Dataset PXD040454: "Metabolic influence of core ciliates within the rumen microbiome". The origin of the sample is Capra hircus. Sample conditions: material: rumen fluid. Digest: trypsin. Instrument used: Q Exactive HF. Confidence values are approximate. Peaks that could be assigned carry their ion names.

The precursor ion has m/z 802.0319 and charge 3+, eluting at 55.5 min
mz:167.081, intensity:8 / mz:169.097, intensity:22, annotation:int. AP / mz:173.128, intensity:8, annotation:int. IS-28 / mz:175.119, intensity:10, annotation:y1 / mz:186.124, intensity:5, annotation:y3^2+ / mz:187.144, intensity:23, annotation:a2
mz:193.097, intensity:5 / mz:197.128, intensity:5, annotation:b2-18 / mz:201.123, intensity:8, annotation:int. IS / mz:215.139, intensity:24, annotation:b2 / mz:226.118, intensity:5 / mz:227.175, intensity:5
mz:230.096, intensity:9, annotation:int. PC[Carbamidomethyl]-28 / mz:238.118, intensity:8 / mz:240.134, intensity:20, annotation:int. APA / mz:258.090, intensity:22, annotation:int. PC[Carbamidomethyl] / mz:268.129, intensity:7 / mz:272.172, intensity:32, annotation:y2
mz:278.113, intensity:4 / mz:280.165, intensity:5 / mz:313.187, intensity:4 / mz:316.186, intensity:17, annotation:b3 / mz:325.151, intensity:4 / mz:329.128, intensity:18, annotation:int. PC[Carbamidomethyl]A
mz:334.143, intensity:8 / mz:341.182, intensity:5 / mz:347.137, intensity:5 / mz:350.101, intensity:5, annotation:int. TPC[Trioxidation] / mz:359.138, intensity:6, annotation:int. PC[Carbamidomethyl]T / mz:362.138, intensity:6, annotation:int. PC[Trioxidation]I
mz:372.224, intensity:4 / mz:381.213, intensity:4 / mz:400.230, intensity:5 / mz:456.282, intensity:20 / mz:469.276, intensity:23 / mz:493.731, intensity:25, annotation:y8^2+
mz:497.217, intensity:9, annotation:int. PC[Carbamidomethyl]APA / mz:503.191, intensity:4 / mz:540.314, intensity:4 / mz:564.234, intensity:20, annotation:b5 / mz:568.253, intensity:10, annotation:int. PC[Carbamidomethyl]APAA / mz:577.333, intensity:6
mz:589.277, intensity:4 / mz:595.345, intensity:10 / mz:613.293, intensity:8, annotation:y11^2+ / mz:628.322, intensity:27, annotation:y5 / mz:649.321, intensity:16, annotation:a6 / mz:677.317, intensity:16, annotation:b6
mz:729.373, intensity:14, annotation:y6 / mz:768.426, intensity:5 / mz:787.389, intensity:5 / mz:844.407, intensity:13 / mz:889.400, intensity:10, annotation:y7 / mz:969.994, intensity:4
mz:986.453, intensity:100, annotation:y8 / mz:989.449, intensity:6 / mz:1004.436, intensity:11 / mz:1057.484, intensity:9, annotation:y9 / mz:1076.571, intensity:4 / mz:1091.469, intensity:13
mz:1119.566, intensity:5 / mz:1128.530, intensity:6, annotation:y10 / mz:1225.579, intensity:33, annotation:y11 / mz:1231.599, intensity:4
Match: TITPC[Trioxidation]ISSPC[Carbamidomethyl]APAAPC[Carbamidomethyl]TPC[Carbamidomethyl]VPR
Chance of being right: 85%
Modifications: trioxidation on C5, carbamidomethylation on C10, carbamidomethylation on C16 and carbamidomethylation on C19; Formula: C98H162N28O34S4; Theoretical neutral mass: 2403.0691 Da; Mass error: +2.0 ppm; Intensity explained: 71%; Backbone bonds with an ion: 14 of 21; Protein match: IF rod domain-containing protein (LOC100861381, A0A452FKR9); Taxon: Capra hircus; Order taken from the database: T1-I2, P4-C5, S7-A11, P18-C19